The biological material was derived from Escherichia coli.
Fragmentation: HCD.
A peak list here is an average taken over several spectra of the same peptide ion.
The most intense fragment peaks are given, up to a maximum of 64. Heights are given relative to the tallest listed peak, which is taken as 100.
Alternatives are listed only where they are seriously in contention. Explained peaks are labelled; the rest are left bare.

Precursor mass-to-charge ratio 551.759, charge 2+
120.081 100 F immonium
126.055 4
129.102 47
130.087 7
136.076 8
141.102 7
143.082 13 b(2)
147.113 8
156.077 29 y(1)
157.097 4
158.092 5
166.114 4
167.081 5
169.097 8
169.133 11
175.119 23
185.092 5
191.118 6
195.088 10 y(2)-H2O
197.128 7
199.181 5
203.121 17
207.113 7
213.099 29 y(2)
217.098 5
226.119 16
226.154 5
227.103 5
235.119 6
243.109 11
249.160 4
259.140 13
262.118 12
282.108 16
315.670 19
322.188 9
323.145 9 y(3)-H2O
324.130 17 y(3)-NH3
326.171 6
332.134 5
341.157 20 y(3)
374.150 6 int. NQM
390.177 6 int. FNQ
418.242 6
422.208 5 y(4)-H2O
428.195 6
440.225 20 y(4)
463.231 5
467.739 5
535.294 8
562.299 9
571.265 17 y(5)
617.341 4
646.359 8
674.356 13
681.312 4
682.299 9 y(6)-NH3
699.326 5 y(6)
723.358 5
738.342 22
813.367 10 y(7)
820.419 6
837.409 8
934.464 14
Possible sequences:
1. AAFNQMVQGH: 99%
Modifications: none
Calculated monoisotopic mass: 1101.5026 Da
Cleavages seen: 8 of 9
Source protein: Inhibitor of vertebrate lysozyme (ivy, P0AD59)
Organism: Escherichia coli
Stretches of unproven order: none